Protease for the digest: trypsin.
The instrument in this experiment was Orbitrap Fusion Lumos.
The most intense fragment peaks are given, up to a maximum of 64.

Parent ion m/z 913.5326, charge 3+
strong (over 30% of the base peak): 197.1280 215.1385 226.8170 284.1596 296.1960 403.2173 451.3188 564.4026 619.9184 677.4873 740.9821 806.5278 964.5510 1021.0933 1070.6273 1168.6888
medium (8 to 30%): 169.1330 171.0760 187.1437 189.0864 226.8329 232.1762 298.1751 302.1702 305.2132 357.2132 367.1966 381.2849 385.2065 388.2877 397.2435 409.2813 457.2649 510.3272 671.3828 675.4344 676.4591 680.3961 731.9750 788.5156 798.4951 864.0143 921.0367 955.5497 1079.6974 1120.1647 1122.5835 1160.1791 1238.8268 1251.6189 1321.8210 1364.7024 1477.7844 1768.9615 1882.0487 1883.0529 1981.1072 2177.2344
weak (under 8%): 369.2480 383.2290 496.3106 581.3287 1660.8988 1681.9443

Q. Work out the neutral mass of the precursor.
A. Multiplying (m/z − 1.00728) by 3 gives a neutral mass of 2737.576 Da.

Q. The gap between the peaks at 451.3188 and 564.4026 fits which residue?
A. Gap: 113.0838 | Match: leucine or isoleucine (L/I) | Residue mass: 113.0841

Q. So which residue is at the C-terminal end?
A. Lysine, i.e. K.

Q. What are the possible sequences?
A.
1. STLTPVVISNMDEIK[TMTpro]ELIK[TMTpro] (prob. 0.99)

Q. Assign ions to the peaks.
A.
| m/z | ion |
|---|---|
| 451.32 | y1 |
| 964.55 | y11^2+ |
| 284.16 | b3-H2O |
| 1021.09 | y12^2+ |
| 296.20 | internal-PVV |
| 197.13 | internal-PV |
| 1168.69 | y15^2+ |
| 564.40 | y2 |
| 403.22 | b4 |
| 1070.63 | y13^2+ |
| 740.98 | y7^2+ |
| 619.92 | y5^2+ |
| 677.49 | y3 |
| 806.53 | y4 |
| 215.14 | internal-TL |
| 169.13 | internal-PV-CO |
| 189.09 | b2 |
| 302.17 | b3 |
| 921.04 | y10^2+ |
| 385.21 | b4-H2O |
| 298.18 | internal-TPV |
| 864.01 | y9^2+ |
| 798.50 | y8^2+ |
| 676.46 | y6^2+ |
| 1238.83 | y5 |
| 305.21 | cleaved tag |
| 397.24 | internal-TPVV |
| 409.28 | internal-PVVI |
| 675.43 | internal-EIK[TMTpro] |
| 171.08 | b2-H2O |
| 187.14 | internal-TL-CO |
| 1160.18 | y15-NH3^2+ |
| 788.52 | y4-H2O |
| 955.55 | y11-H2O^2+ |
| 1120.16 | y14^2+ |
| 731.98 | y7-H2O^2+ |
| 680.40 | b7-H2O |
| 581.33 | b6-H2O |
| 496.31 | internal-PVVIS |

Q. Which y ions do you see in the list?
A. y1, y2, y3, y4, y5, y6, y7, y8, y9, y10, y11, y12, y13, y14 and y15.